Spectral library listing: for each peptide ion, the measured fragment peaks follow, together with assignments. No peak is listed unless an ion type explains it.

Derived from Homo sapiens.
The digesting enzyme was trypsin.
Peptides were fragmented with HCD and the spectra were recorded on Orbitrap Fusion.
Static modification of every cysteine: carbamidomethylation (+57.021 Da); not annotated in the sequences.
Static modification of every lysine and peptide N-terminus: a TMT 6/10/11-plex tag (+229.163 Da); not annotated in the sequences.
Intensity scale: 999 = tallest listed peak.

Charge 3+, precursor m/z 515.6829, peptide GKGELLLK
230.170	899	tag ion
376.275	766	y1
415.760	999	b4(2+)
472.302	636	b5(2+)
489.360	633	y2
509.681	253	parent-18(3+)
528.844	897	b6(2+)
585.387	538	b7(2+)
602.445	529	y3
715.528	490	y4
901.589	201	y6
1056.684	208	b6
P(correct): 99%

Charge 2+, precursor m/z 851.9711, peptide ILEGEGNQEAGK
230.170	999	tag ion
315.259	381	a1
343.254	668	b1
376.275	226	y1
433.297	364	y2
456.338	430	b2
504.334	464	y3
557.386	90	a3
585.381	561	b3
633.377	250	y4
642.403	127	b4
743.452	88	a5
761.436	141	y5
771.446	351	b5
828.469	89	b6
842.969	374	parent-18(2+)
843.464	672	parent-17(2+)
875.479	107	y6
932.501	423	y7
942.509	133	b7
1061.544	106	y8
1070.568	157	b8
1118.564	656	y9
1199.610	262	b9
1247.607	379	y10
1270.648	167	b10
1360.690	655	y11
P(correct): 99%

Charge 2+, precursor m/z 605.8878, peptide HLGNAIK
110.071	81	immonium H
230.170	999	tag ion
339.234	155	a1
367.229	591	b1
376.275	570	y1
480.313	294	b2
489.361	169	y2
560.397	79	y3
597.379	182	parent-17(2+)
651.379	134	b4
674.438	90	y4
722.417	165	b5
731.462	633	y5
835.499	193	b6
844.546	592	y6
P(correct): 99%

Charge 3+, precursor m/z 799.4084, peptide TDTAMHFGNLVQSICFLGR
110.071	509	immonium H
120.081	78	immonium F
175.119	48	y1
319.140	53	int(FGN)
443.718	379	b6(2+)
446.245	82	b2
492.293	50	y4
517.253	132	b7(2+)
545.763	165	b8(2+)
547.293	46	b3
602.785	600	b9(2+)
618.330	335	b4
652.324	126	y5
659.327	337	b10(2+)
708.861	92	b11(2+)
721.376	102	a5
749.371	999	b5
765.407	88	y6
772.891	58	b12(2+)
793.735	45	parent-17(3+)
852.440	303	y7
858.435	55	a6
886.431	173	b6
962.487	46	y8-18
963.476	101	y8-17
980.499	557	y8
1079.567	456	y9
1192.652	121	y10
1306.693	97	y11
1363.716	366	y12
1510.785	206	y13
P(correct): 99%